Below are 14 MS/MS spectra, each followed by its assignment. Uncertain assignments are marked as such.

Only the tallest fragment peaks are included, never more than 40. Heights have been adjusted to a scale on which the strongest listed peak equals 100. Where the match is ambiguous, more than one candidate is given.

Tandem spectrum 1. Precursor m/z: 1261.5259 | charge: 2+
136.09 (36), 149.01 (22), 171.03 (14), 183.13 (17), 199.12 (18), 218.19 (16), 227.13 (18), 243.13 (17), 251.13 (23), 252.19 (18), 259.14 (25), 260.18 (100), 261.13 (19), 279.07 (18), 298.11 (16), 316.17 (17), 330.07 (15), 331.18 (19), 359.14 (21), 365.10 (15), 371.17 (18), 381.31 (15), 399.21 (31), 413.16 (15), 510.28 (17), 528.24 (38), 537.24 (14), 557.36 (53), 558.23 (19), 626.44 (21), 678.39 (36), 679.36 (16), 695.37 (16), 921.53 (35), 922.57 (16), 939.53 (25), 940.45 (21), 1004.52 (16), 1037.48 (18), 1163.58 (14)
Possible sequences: unknown

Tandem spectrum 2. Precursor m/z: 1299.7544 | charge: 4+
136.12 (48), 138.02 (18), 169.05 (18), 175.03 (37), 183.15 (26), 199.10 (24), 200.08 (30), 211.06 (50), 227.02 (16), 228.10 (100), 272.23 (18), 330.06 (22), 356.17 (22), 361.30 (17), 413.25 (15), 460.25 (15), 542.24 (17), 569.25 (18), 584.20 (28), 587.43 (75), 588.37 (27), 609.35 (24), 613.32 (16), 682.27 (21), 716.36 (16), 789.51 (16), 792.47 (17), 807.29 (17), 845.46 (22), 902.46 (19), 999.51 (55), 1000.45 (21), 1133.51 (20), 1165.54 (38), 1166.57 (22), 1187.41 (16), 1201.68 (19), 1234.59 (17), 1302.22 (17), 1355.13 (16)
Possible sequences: unassigned

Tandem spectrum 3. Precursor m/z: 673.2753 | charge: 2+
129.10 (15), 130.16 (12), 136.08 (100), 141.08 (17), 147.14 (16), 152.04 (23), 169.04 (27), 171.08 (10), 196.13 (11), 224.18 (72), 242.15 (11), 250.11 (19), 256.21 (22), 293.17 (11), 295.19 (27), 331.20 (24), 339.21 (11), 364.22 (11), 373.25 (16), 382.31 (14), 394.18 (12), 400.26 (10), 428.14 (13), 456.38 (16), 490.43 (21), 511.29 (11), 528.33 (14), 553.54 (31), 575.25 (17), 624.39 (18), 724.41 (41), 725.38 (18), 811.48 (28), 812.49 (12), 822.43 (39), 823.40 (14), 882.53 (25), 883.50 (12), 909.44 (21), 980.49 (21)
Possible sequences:
#1 ST(ph)PASPVQS(ph)PSK (confidence 65%)
#2 S(ph)TPASPVQS(ph)PSK (confidence 30%)
Too few site-determining ions to place the modification firmly.
Interpreted peaks for the first candidate: 724.41 -> y7-H3PO4, 822.43 -> y7, 811.48 -> y8-H3PO4, 882.53 -> y9-H3PO4, 331.20 -> y3, 909.44 -> y8, 490.43 -> y10-H3PO4++, 980.49 -> y9, 624.39 -> p-H3PO4++, 725.38 -> y6, 147.14 -> y1, 129.10 -> y1-H2O, 823.40 -> y7 isotope, 528.33 -> y5-H3PO4, 812.49 -> y8-H3PO4 isotope, 883.50 -> y9-H3PO4 isotope, 339.21 -> b4-H3PO4, 400.26 -> y4-H3PO4, 171.08 -> b2-H3PO4

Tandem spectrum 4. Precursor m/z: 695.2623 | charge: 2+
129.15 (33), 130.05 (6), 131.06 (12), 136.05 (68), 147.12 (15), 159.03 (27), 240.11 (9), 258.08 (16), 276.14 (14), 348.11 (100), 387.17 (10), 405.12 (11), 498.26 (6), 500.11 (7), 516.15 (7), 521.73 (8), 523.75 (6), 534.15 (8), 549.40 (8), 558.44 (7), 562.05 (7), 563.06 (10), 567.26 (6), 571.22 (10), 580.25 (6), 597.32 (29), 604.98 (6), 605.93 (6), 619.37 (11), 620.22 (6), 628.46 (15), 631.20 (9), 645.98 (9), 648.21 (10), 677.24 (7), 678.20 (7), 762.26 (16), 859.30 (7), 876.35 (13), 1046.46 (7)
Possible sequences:
#1 TGSS(ph)TNNNEEEK (confidence 70%)
#2 TGSST(ph)NNNEEEK (confidence 15%)
#3 TGS(ph)STNNNEEEK (confidence 10%)
Too few site-determining ions to place the modification firmly.
Interpreted peaks for the first candidate: 129.15 -> y1-H2O, 159.03 -> b2, 762.26 -> y6, 258.08 -> y2-H2O, 147.12 -> y1, 276.14 -> y2, 876.35 -> y7, 131.06 -> a2, 405.12 -> y3, 648.21 -> y5, 387.17 -> y3-H2O, 631.20 -> y5-NH3, 534.15 -> y4, 1046.46 -> y9-H3PO4, 516.15 -> y4-H2O, 859.30 -> y7-NH3, 523.75 -> y9-H3PO4++, 567.26 -> y10-H3PO4++

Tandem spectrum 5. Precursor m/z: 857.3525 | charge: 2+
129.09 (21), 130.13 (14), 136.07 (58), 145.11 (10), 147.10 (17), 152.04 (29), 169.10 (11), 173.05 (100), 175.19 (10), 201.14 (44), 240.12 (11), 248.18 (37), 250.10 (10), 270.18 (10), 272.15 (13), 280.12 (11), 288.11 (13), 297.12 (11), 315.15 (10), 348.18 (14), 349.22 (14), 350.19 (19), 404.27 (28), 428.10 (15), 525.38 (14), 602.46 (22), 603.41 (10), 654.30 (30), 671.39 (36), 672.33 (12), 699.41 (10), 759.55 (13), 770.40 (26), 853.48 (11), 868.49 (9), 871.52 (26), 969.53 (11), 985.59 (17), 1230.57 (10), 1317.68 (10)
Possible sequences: unassigned

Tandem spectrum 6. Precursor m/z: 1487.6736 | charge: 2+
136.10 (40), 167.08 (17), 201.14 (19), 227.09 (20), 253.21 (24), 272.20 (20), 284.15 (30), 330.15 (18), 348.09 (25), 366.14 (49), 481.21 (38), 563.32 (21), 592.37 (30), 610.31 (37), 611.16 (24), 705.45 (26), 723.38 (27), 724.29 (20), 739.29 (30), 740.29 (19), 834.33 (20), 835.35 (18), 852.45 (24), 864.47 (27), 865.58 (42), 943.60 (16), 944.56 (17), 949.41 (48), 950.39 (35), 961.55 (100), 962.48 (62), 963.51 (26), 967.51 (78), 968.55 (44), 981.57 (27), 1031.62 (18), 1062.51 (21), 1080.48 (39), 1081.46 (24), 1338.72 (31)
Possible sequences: none found

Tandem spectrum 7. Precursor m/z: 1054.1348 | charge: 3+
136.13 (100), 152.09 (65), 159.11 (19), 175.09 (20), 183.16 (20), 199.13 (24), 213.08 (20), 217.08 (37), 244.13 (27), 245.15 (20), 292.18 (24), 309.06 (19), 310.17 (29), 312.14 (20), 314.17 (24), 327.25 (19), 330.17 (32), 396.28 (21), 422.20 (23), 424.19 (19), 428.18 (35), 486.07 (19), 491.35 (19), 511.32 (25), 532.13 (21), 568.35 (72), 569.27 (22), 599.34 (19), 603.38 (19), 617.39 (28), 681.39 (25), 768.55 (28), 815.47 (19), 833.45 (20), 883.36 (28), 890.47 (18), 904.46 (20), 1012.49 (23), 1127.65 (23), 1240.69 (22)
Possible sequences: no reliable match

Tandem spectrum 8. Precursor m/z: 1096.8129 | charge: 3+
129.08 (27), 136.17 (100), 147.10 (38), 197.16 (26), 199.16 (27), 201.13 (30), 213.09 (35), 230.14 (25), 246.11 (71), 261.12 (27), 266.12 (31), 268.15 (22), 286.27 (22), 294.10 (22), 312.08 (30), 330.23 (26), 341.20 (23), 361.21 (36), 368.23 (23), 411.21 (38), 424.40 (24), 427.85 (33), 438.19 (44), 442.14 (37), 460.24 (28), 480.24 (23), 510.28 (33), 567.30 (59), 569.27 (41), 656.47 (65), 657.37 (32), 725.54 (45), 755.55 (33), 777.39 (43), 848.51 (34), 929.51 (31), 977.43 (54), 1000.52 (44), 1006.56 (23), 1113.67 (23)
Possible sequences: unassigned

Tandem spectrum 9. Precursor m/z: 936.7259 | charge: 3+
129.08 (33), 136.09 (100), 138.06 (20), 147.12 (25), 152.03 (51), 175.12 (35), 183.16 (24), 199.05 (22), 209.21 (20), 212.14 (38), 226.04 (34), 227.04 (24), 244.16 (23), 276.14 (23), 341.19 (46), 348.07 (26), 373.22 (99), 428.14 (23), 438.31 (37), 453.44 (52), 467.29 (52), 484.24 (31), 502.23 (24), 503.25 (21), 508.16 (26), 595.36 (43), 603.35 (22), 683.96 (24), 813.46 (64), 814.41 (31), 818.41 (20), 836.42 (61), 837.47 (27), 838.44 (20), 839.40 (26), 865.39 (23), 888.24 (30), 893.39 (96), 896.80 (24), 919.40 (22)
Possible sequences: not identified

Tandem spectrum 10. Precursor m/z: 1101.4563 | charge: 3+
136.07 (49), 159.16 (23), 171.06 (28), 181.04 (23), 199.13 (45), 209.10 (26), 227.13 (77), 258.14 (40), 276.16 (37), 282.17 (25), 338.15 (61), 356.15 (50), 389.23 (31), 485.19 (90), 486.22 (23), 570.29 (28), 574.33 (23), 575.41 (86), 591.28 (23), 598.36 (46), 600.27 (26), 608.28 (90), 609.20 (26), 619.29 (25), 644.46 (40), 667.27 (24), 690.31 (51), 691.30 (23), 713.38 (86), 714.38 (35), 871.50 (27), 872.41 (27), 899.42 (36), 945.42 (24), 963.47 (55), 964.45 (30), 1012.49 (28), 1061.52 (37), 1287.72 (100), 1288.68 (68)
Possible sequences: no reliable match

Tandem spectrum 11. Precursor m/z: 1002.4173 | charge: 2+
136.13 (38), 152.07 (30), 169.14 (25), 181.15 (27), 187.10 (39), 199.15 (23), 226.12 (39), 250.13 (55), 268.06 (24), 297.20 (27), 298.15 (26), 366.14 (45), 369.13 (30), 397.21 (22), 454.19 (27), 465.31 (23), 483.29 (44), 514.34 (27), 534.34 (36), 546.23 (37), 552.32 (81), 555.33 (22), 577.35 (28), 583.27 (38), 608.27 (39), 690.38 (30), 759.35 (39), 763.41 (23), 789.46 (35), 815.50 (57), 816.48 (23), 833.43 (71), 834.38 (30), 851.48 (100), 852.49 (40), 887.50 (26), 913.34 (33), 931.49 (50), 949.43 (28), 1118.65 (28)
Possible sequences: unknown

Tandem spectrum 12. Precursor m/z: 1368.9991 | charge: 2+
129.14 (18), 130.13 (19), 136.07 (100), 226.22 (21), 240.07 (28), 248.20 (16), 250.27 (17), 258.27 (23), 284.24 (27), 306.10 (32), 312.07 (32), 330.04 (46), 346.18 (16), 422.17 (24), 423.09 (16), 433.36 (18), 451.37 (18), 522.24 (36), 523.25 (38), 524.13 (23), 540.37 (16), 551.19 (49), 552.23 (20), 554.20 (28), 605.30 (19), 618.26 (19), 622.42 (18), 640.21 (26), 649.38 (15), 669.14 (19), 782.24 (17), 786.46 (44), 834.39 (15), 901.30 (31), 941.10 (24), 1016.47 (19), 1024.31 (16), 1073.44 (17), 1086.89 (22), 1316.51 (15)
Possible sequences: not identified

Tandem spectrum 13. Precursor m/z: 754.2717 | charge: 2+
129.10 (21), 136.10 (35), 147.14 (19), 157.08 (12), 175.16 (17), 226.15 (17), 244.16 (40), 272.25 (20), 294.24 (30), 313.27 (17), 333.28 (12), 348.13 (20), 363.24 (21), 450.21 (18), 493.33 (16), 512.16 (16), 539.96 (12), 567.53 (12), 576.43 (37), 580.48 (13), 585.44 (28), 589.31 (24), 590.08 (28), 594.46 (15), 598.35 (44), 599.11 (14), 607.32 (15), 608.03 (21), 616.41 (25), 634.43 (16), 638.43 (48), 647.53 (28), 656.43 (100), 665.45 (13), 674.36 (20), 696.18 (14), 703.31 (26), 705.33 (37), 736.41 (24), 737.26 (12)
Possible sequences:
#1 RHS(ph)SPSSPT(ph)S(ph)PK (confidence 10%)
#2 RHSS(ph)PSSPT(ph)S(ph)PK (confidence 10%)
#3 RHS(ph)SPS(ph)SPTS(ph)PK (confidence 10%)
#4 RHSS(ph)PS(ph)S(ph)PTSPK (confidence 10%)
#5 anything else (confidence 60%)
Too few site-determining ions to place the modification firmly.
Interpreted peaks for the first candidate: 244.16 -> y2, 705.33 -> p-H3PO4++, 294.24 -> b2, 129.10 -> a1 or y1-H2O, 363.24 -> b3-H3PO4, 147.14 -> y1, 450.21 -> b4-H3PO4, 226.15 -> y2-H2O, 313.27 -> y3-H3PO4, 634.43 -> b6-H3PO4

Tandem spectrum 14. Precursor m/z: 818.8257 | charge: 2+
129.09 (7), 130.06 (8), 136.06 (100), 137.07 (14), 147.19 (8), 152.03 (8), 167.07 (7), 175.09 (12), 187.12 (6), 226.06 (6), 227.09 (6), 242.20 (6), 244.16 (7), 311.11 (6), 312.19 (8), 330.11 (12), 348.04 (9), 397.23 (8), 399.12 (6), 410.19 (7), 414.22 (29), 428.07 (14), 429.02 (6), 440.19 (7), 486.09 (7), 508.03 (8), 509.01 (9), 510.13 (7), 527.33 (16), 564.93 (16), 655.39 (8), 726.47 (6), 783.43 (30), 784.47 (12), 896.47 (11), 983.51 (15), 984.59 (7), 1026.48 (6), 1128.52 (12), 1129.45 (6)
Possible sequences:
#1 S(ph)SS(ph)CESLGAQLPAAR (confidence 35%)
#2 SS(ph)S(ph)CESLGAQLPAAR (confidence 30%)
#3 S(ph)S(ph)SCESLGAQLPAAR (confidence 20%)
Too few site-determining ions to place the modification firmly.
Interpreted peaks for the first candidate: 783.43 -> y8, 414.22 -> y4, 527.33 -> y5, 983.51 -> y10, 784.47 -> y8 isotope, 175.09 -> y1, 896.47 -> y9, 655.39 -> y6, 397.23 -> y4-NH3, 508.03 -> b4-NH3, 984.59 -> y10 isotope, 227.09 -> a2, 726.47 -> y7

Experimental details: Sample: Mus musculus. These spectra were measured on Orbitrap Fusion Lumos. Fragments were measured at unit resolution, so match them within 0.5 m/z.